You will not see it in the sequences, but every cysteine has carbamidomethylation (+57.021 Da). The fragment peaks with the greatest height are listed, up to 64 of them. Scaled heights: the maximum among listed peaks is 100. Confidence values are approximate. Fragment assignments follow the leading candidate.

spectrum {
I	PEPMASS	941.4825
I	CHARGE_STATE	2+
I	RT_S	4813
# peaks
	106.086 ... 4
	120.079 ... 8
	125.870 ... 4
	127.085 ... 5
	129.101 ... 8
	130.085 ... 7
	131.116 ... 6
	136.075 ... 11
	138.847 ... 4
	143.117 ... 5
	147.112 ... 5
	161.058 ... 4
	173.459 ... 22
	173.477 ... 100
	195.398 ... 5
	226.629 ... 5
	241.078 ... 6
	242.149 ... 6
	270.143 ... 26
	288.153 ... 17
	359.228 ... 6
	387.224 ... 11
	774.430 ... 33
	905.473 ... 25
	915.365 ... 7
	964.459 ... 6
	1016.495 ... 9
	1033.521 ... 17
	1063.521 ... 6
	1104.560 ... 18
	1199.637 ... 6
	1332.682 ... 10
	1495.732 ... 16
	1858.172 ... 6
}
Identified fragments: 147.112 is y1 +K; 774.430 is y8; 905.473 is y9 +M; 1033.521 is y10 +Q; 1104.560 is y11 +A; 1332.682 is y13 +DL; 1495.732 is y14 +Y; 288.153 is b3 +SSL; 387.224 is b4 +V; 129.101 is y1-H2O; 130.085 is y1-NH3; 1016.495 is y10-NH3; 1199.637 is y12-H2O; 270.143 is b3-H2O; 359.228 is a4; 136.075 is Imm-Y
Proposed sequence: SSLVYDLAQMPTGTTGIK, 90%
Mass error: -2.6 ppm | Intensity explained: 52% | Bond coverage: 8 of 17 | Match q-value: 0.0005 | Order taken from the database: S1-L3, D6-L7, P11-I17

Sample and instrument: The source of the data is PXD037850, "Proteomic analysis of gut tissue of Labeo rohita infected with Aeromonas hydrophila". Organism(s): Labeo rohita. Sample conditions: material: intestine tissue; treatment: vehicle (PBS injection); time: 48 hours post infection. Proteins were cut into peptides with trypsin. Acquisition details: instrument Orbitrap Fusion, fragmentation HCD.